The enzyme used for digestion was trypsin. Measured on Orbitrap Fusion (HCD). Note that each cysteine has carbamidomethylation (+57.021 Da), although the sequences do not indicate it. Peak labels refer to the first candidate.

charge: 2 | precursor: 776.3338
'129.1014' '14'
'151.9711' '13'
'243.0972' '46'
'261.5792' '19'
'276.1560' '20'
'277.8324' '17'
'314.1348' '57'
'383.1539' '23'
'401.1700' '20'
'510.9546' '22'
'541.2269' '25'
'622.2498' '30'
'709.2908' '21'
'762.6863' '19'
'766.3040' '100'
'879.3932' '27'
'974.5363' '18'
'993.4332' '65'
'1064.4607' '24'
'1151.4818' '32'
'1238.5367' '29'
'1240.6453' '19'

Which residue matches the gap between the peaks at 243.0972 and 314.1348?
It works out to 71.0376, which fits alanine (A) (residue mass 71.0371).

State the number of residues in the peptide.
15 residues.

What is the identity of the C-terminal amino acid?
K, lysine.

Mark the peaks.
y2 +EK	276.1560
y5 +GCE	622.2498
y6 +S	709.2908
y7 +G	766.3040
y8 +L	879.3932
y9 +N	993.4332
y10 +A	1064.4607
y11 +S	1151.4818
y12 +S	1238.5367
b2 +(+42.01)-AE	243.0972
b3 +A	314.1348
b4 +S	401.1700
y1-H2O	129.1014
b4-H2O	383.1539
b6-H2O	541.2269

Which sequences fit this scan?
(+42.01)-AEASSANLGSGCEEK 99%

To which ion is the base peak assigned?
The signal at m/z 766.3040 is annotated y7: the last 7 residues (GSGCEEK), charge 1+.

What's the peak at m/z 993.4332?
The ion observed at m/z 993.4332 is y9. It represents the last 9 residues (NLGSGCEEK), charge 1+.

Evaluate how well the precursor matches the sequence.
By calculation the m/z is 776.3332, which means an error of +0.8 ppm.